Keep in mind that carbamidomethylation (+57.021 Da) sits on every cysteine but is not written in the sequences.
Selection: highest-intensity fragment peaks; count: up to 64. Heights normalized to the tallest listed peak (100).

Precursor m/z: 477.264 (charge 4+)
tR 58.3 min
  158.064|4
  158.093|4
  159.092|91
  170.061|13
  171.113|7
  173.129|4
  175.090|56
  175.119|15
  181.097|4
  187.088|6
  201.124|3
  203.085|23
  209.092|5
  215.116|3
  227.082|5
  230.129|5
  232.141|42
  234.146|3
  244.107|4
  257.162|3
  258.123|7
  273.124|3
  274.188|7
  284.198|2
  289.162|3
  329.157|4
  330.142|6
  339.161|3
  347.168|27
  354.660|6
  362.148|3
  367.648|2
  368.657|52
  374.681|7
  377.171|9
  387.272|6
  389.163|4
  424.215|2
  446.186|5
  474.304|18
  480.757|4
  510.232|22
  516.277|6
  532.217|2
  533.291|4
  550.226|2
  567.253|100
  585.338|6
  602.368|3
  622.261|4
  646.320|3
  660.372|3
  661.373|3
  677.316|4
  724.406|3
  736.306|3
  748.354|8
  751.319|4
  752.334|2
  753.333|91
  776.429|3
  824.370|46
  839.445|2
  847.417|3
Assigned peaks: y1 (175.119) | y2 (274.188) | y3 (387.272) | y4 (474.304) | y5 (602.368) | y7 (776.429) | b2 (171.113) | b3 (284.198) | b9++ (480.757) | b10++ (516.277) | y1-NH3 (158.093) | y2-NH3 (257.162) | y5-NH3 (585.338)
Peptide candidates: {"GLLPYHHAAAVSSQSIVR": "fairly high"}
Modifications: none; Matched intensity: 10%; Bonds covered: 10 of 17; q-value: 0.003; Observed mass: 1905.027 Da; Peptide ends: one end was not made by the enzyme; Order taken from the database: G1-L2, P4-A9

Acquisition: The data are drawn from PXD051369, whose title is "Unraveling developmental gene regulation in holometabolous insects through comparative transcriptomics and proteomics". Species sampled: Bombyx mori. Recorded for this sample: material: whole animal; time: pupa, day 3 post-pupation; stage: pupa. Protein digestion was performed with trypsin. The peptide ions were fragmented by HCD; the mass spectrometer was Orbitrap Exploris 480.